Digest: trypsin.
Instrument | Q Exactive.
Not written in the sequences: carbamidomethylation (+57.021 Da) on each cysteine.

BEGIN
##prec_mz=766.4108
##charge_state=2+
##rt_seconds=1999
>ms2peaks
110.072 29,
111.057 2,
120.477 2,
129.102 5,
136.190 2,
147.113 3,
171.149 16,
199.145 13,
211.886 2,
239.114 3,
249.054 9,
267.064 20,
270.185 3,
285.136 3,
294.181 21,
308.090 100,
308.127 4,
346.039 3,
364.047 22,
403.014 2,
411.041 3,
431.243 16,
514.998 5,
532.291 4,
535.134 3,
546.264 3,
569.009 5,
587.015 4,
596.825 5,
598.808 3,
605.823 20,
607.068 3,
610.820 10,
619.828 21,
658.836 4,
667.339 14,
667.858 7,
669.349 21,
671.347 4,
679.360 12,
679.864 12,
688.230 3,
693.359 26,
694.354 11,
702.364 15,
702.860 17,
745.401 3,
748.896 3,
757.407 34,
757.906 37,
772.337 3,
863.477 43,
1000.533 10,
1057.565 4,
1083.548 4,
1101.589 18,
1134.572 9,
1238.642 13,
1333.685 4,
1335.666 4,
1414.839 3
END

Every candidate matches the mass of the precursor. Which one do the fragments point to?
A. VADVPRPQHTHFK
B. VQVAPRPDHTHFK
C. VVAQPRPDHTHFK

Answer: C, VVAQPRPDHTHFK.

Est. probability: 99%
Peaks accounted for:
immonium H	110.07
y1-H2O	129.10
y1	147.11
a2	171.15
b2	199.15
internal HT	239.11
b3	270.19
internal HF	285.14
y2	294.18
y3	431.24
y4	532.29
b11-H2O^2	610.82
b11^2	619.83
y11-NH3^2	658.84
y11^2	667.34
y5	669.35
b12^2	693.36
parent-H2O^2	757.41
parent-NH3^2	757.91
b8	863.48
b9	1000.53
b10	1101.59
y9	1134.57
b11	1238.64
y11	1333.69